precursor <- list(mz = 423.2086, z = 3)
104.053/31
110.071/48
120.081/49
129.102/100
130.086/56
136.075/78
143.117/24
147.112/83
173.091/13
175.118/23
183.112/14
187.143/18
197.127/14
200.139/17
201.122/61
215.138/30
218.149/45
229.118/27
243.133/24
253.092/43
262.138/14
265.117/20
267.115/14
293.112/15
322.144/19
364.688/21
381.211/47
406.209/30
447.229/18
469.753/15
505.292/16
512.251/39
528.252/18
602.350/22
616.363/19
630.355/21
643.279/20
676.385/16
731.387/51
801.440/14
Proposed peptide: DHKFDLMYAK (99%)
Modifications: none
Theoretical neutral mass: 1266.6067 Da
Mass error: -2.1 ppm
Explained intensity: 63%
Cleavages seen: 7 of 9
Stretches of unproven order: D1-H2, K3-F4
Marked peaks:
104.053: Imm-M
110.071: Imm-H
120.081: Imm-F
129.102: y1-H2O
130.086: y1-NH3
136.075: Imm-Y
147.112: y1
200.139: y2-H2O
201.122: y2-NH3
218.149: y2
229.118: internal DL
253.092: b2
322.144: b5++
381.211: y3
512.251: y4
528.252: b4
643.279: b5

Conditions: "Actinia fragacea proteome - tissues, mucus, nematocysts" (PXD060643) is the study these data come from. The sample was taken from Actinia fragacea. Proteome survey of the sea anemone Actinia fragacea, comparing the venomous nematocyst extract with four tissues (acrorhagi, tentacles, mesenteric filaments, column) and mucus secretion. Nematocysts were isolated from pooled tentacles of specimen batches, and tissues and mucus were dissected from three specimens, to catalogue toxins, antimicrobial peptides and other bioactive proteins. Enzymatic digestion was performed using trypsin. Data were collected with HCD fragmentation on Q Exactive HF.